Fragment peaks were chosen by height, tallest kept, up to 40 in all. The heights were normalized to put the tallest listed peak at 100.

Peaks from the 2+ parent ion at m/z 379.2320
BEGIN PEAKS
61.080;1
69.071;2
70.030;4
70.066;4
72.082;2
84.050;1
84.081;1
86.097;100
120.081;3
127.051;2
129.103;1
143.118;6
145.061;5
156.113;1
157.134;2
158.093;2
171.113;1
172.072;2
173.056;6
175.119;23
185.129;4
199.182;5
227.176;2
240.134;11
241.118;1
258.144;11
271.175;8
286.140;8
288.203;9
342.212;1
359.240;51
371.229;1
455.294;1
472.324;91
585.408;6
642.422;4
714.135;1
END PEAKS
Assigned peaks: 72.082 is immonium V, 86.097 is immonium L/I, 143.118 is int. VA-CO, 157.134 is int. AL-CO, 158.093 is y1-NH3+, 171.113 is int. VA, 175.119 is y1+, 185.129 is int. AL, 258.144 is a3+, 271.175 is y2-NH3+, 286.140 is b3+, 288.203 is y2+, 342.212 is y3-NH3+, 359.240 is y3+, 455.294 is y4-NH3+, 472.324 is y4+
Candidates: {"DVALAIR": "95%"}
Precursor mass error: +0.1 ppm
Matched intensity: 83%
Bond coverage: 4 of 6
Order not shown by the fragments: D1-A3

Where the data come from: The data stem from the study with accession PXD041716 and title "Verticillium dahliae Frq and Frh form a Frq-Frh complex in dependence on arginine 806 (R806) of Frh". The biological source of the sample is Verticillium dahliae JR2. The sample: strain: JR2; material: mycelium; medium: simulated xylem medium; time: 2 days; extract: GFP pull-down eluate. Enzyme: trypsin. Instrument | Q Exactive HF. Fragments with a clear isotope pattern were recalculated as singly charged ions.